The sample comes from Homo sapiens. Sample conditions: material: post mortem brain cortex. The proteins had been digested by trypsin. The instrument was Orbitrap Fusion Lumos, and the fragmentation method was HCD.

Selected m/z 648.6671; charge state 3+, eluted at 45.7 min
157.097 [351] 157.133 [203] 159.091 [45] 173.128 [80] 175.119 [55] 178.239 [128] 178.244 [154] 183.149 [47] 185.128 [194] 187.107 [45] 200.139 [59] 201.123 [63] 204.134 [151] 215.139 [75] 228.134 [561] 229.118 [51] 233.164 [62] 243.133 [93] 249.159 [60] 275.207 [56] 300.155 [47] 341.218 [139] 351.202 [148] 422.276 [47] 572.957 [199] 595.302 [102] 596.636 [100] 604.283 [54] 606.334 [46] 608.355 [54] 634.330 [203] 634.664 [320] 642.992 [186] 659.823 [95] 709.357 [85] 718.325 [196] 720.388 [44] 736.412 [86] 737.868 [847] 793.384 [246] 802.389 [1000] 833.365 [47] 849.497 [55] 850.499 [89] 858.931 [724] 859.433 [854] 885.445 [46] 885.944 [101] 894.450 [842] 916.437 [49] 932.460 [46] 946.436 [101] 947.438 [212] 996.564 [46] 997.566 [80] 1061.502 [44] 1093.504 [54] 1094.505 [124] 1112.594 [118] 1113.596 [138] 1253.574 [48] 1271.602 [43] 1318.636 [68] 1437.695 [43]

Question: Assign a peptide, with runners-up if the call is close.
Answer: (+43.01)-LALEGVEKERDFYFGK (0.85); else something else (0.15)

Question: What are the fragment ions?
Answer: 157.097 -> b1 | 157.133 -> AL-CO internal | 185.128 -> AL internal | 187.107 -> y2-NH3 | 200.139 -> a2 | 201.123 -> VE-CO internal | 204.134 -> y2 | 215.139 -> LE-CO internal | 228.134 -> b2 | 229.118 -> VE internal | 243.133 -> LE internal | 300.155 -> LEG internal | 341.218 -> b3 | 351.202 -> y3 | 572.957 -> y14+++ | 595.302 -> y9++ | 596.636 -> y15+++ | 642.992 -> precursor-NH3+++ | 659.823 -> y10++ | 709.357 -> y11++ | 737.868 -> y12++ | 793.384 -> y13-H2O++ | 802.389 -> y13++ | 858.931 -> y14++ | 859.433 -> y14++ 13C | 885.445 -> y15-H2O++ | 885.944 -> y15-NH3++ | 894.450 -> y15++ | 932.460 -> y7 | 1061.502 -> y8 | 1318.636 -> y10